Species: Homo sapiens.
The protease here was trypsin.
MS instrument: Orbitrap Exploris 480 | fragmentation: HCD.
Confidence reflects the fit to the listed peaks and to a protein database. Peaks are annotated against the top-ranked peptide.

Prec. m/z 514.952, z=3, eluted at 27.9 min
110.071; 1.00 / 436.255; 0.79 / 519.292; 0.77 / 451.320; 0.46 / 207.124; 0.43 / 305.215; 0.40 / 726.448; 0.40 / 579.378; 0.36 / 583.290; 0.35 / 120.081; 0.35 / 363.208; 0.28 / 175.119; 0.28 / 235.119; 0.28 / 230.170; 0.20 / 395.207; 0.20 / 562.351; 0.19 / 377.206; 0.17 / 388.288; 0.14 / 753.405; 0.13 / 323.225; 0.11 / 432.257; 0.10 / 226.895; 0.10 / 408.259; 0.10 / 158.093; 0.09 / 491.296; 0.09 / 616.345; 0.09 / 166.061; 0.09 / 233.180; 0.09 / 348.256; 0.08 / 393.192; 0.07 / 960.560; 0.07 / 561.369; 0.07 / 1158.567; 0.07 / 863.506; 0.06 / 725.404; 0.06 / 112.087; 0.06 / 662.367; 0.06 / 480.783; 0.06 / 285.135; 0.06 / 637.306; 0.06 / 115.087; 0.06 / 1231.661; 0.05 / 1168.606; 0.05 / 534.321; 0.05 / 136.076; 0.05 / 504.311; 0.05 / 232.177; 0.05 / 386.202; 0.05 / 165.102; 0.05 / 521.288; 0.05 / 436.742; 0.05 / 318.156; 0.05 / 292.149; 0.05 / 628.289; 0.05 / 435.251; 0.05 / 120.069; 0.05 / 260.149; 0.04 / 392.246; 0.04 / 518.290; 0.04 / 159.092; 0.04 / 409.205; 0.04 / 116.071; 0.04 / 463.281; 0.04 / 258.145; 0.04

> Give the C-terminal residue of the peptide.
Lysine, i.e. K.

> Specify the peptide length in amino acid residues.
Peptide length = 7 residues.

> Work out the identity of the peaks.
110.071 = H immonium, 120.081 = F immonium, 207.124 = int. PH-CO, 235.119 = int. PH, 285.135 = int. HF, 305.215 = whole tag, 408.259 = a1, 409.205 = b4^2, 432.257 = y4^2, 436.255 = b1, 451.320 = y1, 480.783 = y5^2, 519.292 = b2-CH4SO, 561.369 = y2-H2O, 562.351 = y2-NH3, 579.378 = y2, 583.290 = b2, 616.345 = b3-CH4SO, 726.448 = y3, 753.405 = b4-CH4SO, 863.506 = y4, 960.560 = y5

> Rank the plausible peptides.
1) [+304.2071]-MM[+15.9949]PHFQK[+304.2071] (prob. 0.99)

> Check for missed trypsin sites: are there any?
No missed cleavages.

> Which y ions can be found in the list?
y1, y2, y3, y4 and y5.

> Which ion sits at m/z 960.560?
The peak at m/z 960.560 is assigned to y5, which represents the last 5 residues (PHFQK), charge 1+.